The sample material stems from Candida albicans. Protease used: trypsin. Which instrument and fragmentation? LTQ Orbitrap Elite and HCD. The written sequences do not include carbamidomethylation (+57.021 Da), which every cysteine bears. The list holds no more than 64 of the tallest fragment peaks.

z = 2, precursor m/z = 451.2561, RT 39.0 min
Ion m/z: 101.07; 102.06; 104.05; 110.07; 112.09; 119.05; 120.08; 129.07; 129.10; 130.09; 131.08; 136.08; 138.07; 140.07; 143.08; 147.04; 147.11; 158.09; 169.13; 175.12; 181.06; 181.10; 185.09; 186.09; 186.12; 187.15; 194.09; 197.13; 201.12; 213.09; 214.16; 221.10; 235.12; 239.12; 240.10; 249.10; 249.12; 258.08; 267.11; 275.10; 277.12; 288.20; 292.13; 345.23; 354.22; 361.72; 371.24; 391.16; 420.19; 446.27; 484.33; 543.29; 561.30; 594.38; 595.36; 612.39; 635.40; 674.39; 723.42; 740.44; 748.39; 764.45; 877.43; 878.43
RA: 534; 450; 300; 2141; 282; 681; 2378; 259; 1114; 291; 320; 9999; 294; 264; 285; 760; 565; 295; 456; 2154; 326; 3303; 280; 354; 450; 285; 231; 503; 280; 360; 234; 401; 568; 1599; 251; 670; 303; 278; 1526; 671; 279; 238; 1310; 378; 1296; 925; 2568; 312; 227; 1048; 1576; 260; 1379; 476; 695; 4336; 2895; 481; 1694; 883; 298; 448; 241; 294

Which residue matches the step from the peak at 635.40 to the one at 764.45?
The gap amounts to 129.05; the matching residue is glutamate (E) at residue mass 129.04.

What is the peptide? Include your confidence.
HEPHILR, probability 0.90

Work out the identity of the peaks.
635.40: y5+
175.12: y1+
110.07: immonium H
239.12: a2+
267.11: b2+
249.10: b2-H2O+
102.06: immonium E
764.45: y6+
158.09: y1-NH3+
112.09: immonium R-NH3
288.20: y2+

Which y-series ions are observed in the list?
y1, y2, y5 and y6.

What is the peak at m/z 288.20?
At m/z 288.20 the ion is y2+, which denotes the last 2 residues (LR), charge 1+.

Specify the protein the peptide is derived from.
Acetyl-CoA hydrolase (ACH1, P83773), residues 494 to 500.

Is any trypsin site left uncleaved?
Zero missed sites.